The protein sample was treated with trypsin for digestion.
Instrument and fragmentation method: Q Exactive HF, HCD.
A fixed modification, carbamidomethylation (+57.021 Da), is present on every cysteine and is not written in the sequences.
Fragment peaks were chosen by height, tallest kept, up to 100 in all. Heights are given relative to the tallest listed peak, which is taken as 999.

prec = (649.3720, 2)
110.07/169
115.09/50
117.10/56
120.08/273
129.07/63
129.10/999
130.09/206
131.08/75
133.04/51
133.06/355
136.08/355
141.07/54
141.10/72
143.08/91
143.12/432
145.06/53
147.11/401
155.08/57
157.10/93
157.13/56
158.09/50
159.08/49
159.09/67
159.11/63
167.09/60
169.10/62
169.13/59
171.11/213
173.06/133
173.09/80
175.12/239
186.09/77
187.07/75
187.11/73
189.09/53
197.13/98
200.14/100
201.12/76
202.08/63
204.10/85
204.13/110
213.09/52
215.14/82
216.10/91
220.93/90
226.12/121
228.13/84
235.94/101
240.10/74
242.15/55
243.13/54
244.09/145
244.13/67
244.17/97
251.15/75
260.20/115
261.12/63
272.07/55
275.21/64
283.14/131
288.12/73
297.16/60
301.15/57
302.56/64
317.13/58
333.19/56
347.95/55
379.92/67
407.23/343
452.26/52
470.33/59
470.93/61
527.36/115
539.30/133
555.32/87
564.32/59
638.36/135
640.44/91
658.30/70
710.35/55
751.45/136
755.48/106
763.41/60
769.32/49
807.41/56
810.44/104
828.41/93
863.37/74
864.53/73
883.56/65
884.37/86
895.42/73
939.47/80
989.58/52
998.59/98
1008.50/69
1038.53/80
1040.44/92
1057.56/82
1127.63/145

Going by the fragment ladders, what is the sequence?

From precursor m/z 649.3720 and charge 2+, the neutral mass comes to 1296.729 Da.

Reading the y ions from the C-terminus, with water plus a proton (19.018) as the start:
y1 147.11: +128.09 = K
y2 260.20: +113.09 = L/I
y4 470.33: +210.13 = a gap that fits L/I + P (order open)
y5 527.36: +57.03 = G
y6 640.44: +113.08 = L/I
y7 755.48: +115.04 = D
y8 883.56: +128.08 = K
y9 998.59: +115.03 = D
y10 1127.63: +129.04 = E
Beyond the last y ion, up to the whole peptide (MH+): 170.11 = a gap that fits A + V, or G + L/I (order open)

In the b series, reading runs from the N-terminus and begins at a proton (1.007):
b2 171.11: +170.10 = a gap that fits A + V, or G + L/I (order open)
b ion 658.30: +487.19 = unidentified residues
b ion 828.41: +170.11 = a gap that fits A + V, or G + L/I (order open)
b ion 1038.53: +210.12 = a gap that fits L/I + P (order open)
How far from the last b ion to MH+ minus water? 241.20 = a gap that fits K + L/I (order open)

Reading, N- to C-terminus: <gap 170.10>EDKDLG<gap 210.12>LK (unresolved stretches are given as masses). Mass does not tell L from I, so L stands for either.

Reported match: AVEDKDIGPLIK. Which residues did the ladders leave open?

170.10 Da is AV, whose residues add up to 170.106.
210.12 Da is PL, whose residues add up to 210.137.
Calculated mass 1296.729 Da; observed 1296.729 Da.

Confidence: near certain, 99%
Fragment ions: y1-H2O 129.10 | y1-NH3 130.09 | a2 143.12 | y1 147.11 | b2 171.11 | y2 260.20 | y4 470.33 | y5 527.36 | y10-H2O 2+ 555.32 | y10 2+ 564.32 | y6 640.44 | b6 658.30 | y7 755.48 | b8 828.41 | y8 883.56 | y9 998.59 | b10 1038.53 | y10 1127.63